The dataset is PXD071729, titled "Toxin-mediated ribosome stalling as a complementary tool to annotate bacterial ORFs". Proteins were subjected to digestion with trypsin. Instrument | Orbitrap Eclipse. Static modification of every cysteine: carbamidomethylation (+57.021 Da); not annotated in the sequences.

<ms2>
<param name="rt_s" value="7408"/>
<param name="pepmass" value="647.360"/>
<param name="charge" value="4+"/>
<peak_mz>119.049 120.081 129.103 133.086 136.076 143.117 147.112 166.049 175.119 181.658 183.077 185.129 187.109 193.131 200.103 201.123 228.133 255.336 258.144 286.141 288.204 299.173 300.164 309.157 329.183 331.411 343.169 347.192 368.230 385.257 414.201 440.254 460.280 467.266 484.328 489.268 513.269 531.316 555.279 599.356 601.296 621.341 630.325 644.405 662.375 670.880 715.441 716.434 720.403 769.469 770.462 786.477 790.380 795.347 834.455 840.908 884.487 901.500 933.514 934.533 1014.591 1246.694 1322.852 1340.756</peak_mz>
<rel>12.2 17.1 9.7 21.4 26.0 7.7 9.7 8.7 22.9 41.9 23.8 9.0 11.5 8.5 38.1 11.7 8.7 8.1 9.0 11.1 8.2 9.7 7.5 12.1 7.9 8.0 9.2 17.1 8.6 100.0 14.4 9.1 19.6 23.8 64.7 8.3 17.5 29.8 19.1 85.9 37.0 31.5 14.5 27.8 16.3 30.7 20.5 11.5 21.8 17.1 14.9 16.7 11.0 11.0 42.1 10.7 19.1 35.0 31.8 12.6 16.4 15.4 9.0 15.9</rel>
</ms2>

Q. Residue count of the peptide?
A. Length: 26 residues.

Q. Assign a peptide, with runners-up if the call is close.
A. AHELGLVNVLAEPGTALDAAIALAEK - 0.99

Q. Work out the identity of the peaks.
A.
| m/z | ion |
|---|---|
| 834.455 | b8 |
| 901.500 | y9 |
| 933.514 | b9 |
| 621.341 | b6 |
| 670.880 | y14++ |
| 531.316 | y5 |
| 644.405 | y6 |
| 467.266 | b9++ |
| 720.403 | b7 |
| 715.441 | y7 |
| 460.280 | y4 |
| 884.487 | y9-NH3 |
| 555.279 | internal PGTALD |
| 347.192 | y3 |
| 786.477 | y8 |
| 1014.591 | y10 |
| 662.375 | y14-NH3++ |
| 1340.756 | y14 |
| 1246.694 | b12 |
| 129.103 | y1-H2O |
| 147.112 | y1 |
| 440.254 | internal PGTAL |
| 258.144 | y2-H2O |
| 329.183 | y3-H2O |